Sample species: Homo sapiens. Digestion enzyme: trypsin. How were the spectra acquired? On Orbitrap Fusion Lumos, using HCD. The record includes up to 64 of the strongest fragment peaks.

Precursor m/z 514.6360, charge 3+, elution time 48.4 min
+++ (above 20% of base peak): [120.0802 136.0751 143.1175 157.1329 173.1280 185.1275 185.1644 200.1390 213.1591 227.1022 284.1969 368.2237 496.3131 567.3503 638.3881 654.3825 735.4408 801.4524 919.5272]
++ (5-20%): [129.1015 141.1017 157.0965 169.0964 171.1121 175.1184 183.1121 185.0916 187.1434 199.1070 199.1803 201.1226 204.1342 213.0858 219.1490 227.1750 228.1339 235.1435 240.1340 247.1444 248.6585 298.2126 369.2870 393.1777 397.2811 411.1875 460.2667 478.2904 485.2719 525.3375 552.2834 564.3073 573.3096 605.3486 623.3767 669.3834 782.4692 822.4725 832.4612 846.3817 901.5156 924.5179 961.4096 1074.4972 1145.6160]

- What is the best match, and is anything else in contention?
  VLALPEPSPAAPTLR[+10.0083]
Estimated probability: 0.99

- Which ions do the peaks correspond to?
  [(185.1275, "y1"), (298.2126, "y2"), (496.3131, "y4"), (248.6585, "y4++"), (567.3503, "y5"), (638.3881, "y6"), (735.4408, "y7"), (368.2237, "y7++"), (822.4725, "y8"), (919.5272, "y9"), (460.2667, "y9++"), (1145.6160, "y11"), (573.3096, "y11++"), (213.1591, "b2"), (284.1969, "b3"), (397.2811, "b4"), (623.3767, "b6"), (901.5156, "y9-H2O"), (564.3073, "y11-H2O++"), (185.1644, "a2"), (369.2870, "a4"), (141.1017, "int. PA-CO"), (157.0965, "int. PS-CO"), (169.0964, "int. PA"), (171.1121, "int. PT-CO"), (185.0916, "int. PS"), (199.1070, "int. PT"), (227.1022, "int. PE"), (240.1340, "int. PAA"), (411.1875, "int. PEPS")]

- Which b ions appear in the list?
  b2, b3, b4 and b6.

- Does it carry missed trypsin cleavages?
  The peptide contains none.

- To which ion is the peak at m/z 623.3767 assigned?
  The m/z 623.3767 peak is b6, meaning the first 6 residues (VLALPE), charge 1+.

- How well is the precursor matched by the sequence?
  Referenced to the computed m/z of 514.6357, the error is +0.6 ppm.